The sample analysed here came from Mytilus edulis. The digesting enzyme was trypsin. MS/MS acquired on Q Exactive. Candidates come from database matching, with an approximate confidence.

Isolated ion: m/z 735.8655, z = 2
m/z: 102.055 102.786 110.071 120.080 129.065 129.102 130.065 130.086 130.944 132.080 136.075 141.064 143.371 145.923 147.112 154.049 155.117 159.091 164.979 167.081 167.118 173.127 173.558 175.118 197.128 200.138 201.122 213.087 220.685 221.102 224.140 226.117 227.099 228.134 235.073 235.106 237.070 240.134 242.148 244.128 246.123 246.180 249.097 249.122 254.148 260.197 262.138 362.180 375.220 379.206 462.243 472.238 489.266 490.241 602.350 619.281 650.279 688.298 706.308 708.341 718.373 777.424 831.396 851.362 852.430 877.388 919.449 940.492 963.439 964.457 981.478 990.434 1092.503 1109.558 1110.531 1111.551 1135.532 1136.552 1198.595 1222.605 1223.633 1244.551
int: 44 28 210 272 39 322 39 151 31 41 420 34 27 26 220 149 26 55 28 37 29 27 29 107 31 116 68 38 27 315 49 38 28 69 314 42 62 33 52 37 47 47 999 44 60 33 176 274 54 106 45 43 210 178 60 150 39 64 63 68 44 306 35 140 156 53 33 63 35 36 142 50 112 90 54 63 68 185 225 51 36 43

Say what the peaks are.
147.112 [y1], 262.138 [y2], 375.220 [y3], 489.266 [y4], 602.350 [y5], 852.430 [y7], 981.478 [y8], 1109.558 [y9], 1222.605 [y10], 249.097 [b2], 362.180 [b3], 490.241 [b4], 619.281 [b5], 706.308 [b6], 129.102 [y1-H2O], 130.086 [y1-NH3], 244.128 [y2-H2O], 1092.503 [y9-NH3], 472.238 [b4-H2O], 688.298 [b6-H2O], 851.362 [b7-H2O], 964.457 [b8-H2O], 221.102 [a2], 462.243 [a4], 200.138 [IN-CO internal], 228.134 [IN internal], 242.148 [LQ internal], 379.206 [HLQ internal], 102.055 [imm. E], 110.071 [imm. H], 136.075 [imm. Y]

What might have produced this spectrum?
[Gln->pyro-Glu]-QHLQESYINLDK
Match confidence: 0.99
Also possible: none close

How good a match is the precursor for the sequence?
Theoretical m/z 735.8648; mass error +0.9 ppm.

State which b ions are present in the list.
b2, b3, b4, b5 and b6.